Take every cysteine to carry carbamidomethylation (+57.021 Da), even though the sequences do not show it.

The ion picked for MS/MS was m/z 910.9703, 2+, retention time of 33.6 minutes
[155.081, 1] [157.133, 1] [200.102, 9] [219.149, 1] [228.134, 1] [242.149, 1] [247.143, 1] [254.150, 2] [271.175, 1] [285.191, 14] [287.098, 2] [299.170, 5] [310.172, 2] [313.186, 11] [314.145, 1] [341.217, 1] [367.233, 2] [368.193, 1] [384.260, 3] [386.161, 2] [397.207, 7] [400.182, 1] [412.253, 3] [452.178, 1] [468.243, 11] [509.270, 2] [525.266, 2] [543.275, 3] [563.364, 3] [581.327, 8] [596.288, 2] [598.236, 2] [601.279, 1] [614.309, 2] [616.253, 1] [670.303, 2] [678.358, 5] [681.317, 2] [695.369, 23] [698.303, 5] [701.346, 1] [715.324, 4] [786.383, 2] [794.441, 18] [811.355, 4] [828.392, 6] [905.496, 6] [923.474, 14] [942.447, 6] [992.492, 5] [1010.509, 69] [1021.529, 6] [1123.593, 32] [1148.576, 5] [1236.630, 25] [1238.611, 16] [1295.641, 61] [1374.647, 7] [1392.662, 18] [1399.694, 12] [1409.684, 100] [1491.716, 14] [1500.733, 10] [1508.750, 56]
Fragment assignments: y2 (310.172); y3 (397.207); y4 (468.243); y5 (581.327); y6 (695.369); y7 (794.441); y8 (923.474); y9 (1010.509); y10 (1123.593); y11 (1238.611); y12 (1295.641); y13 (1409.684); y14 (1508.750); b3 (200.102); b4 (313.186); b5 (412.253); y9-H2O (992.492); y13-NH3 (1392.662); y14-NH3 (1491.716); b6-NH3 (509.270); b8-NH3 (681.317); a4 (285.191); a5 (384.260); internal NL (228.134); internal GAI (242.149); internal NGD (287.098); internal NLA (299.170); internal GAIV (341.217); internal NGDI (400.182)
Interpretation: AGAIVNGDISEVNLASYK - 99%
Modifications: none
Chemical formula: C79H129N21O28
Theoretical neutral mass: 1819.9316 Da
Mass error: -3.0 ppm
Matched intensity: 79%
Order not fixed by the main ion series: A1-A3, Y17-K18

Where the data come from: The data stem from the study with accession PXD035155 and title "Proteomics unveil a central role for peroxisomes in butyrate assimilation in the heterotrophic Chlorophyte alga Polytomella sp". The sample analysed here came from Polytomella sp. SAG 198.80. The sample: strain: SAG 198.80; material: cells; medium: HBP medium with butyrate (1 gC/L); time: exponential growth phase. Peptides were produced with trypsin as the protease. Mass spectrometer used: Q Exactive HF.